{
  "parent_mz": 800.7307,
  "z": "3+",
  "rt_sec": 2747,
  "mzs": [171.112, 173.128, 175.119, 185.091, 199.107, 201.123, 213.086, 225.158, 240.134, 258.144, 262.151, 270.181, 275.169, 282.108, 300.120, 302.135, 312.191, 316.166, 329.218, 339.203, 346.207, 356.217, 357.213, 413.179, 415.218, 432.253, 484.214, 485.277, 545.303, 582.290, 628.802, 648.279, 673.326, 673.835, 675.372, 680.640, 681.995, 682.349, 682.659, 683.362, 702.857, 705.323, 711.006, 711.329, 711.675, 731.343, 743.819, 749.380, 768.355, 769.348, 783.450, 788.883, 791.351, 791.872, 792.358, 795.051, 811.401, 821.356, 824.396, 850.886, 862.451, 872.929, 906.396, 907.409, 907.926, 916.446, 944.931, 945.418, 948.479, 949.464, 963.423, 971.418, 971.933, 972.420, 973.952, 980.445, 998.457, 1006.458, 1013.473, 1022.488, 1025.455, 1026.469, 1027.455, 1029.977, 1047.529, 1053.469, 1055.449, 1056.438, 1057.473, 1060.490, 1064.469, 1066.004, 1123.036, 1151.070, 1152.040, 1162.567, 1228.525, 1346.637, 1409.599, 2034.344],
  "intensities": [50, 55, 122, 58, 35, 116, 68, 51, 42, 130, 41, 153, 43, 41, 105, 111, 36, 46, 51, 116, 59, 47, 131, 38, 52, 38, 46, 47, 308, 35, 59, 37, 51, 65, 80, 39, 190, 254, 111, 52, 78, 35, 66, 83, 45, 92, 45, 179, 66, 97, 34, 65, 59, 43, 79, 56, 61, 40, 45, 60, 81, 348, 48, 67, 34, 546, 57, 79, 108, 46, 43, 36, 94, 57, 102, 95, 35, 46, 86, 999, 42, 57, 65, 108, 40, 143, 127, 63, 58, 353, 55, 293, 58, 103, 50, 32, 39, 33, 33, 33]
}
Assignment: VGLSPDSPAGDRNSVGSEGSVGSIR
Match confidence: high
Other possibilities: none
Calculated mass: 2399.1677 Da
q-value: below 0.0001
Neutral mass: 2399.170 Da
Order taken from the database: G2-L3, G10-D11, R12-S14, G16-E18, G19-V21, S23-I24
Explained peaks: {"175.119": "y1", "240.134": "GLS-H2O internal", "258.144": "GLS internal", "270.181": "b3", "282.108": "SPD-H2O internal", "300.120": "SPD internal", "329.218": "a4", "339.203": "b4-H2O", "357.213": "b4", "432.253": "y4", "675.372": "y7", "702.857": "y14++", "711.006": "y22+++", "788.883": "y16++", "795.051": "precursor-NH3+++", "824.396": "y17++", "872.929": "y18++", "907.926": "y19-NH3++", "916.446": "y19++", "948.479": "y10", "973.952": "y20++", "1013.473": "b22++", "1022.488": "y21++", "1047.529": "y11", "1057.473": "y22-NH3++", "1066.004": "y22++", "1151.070": "y24++"}

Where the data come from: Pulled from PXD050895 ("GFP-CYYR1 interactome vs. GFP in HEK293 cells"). The biological source of the sample is Homo sapiens. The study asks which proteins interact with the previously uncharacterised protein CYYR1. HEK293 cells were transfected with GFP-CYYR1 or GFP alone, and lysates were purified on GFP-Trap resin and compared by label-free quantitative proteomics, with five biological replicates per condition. Conditions of this sample: strain: HEK293; material: cell lysate; extract: GFP-Trap affinity pull-down. Proteolysis was carried out with trypsin. Data were collected with HCD fragmentation on Q Exactive HF-X.